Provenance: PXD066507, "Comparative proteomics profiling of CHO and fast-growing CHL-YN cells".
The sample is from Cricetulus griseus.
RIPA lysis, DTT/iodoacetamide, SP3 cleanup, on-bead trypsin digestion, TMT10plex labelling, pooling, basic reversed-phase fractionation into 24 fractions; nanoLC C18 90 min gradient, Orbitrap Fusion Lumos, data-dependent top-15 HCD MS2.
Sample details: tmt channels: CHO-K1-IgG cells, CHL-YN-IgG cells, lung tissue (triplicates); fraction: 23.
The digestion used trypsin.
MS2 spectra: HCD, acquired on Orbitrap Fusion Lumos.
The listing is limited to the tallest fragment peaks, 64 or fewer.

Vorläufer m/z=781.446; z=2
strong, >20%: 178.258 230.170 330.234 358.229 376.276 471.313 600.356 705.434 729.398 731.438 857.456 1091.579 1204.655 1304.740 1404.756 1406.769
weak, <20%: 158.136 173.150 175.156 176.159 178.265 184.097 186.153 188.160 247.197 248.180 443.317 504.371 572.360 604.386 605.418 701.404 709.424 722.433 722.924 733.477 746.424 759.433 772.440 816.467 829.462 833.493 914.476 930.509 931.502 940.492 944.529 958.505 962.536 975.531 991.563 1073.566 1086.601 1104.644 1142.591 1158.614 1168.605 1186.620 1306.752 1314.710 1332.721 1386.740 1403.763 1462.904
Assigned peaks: 376.276 is y1; 604.386 is y2; 705.434 is y3; 833.493 is y4; 962.536 is y5; 1091.579 is y6; 1204.655 is y7; 358.229 is b1; 471.313 is b2; 600.356 is b3; 729.398 is b4; 857.456 is b5; 958.505 is b6; 1186.620 is b7; 816.467 is y4-17; 944.529 is y5-18; 1073.566 is y6-18; 940.492 is b6-18; 1168.605 is b7-18; 330.234 is a1; 443.317 is a2; 572.360 is a3; 701.404 is a4; 829.462 is a5; 930.509 is a6; 1158.614 is a7; 772.440 is parent-18^2; 230.170 is whole tag
Call: (tmt)-QIEEQTK(succ)K(tmt), probability 90%
Modifications: a TMT 6/10/11-plex tag on the N-terminus, succinylation on K7 and a TMT 6/10/11-plex tag on K8
Intensity explained: 59%
Cleavages seen: 7 of 7
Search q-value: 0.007
Observed mass: 1560.877 Da
Residues whose order the peaks leave open: none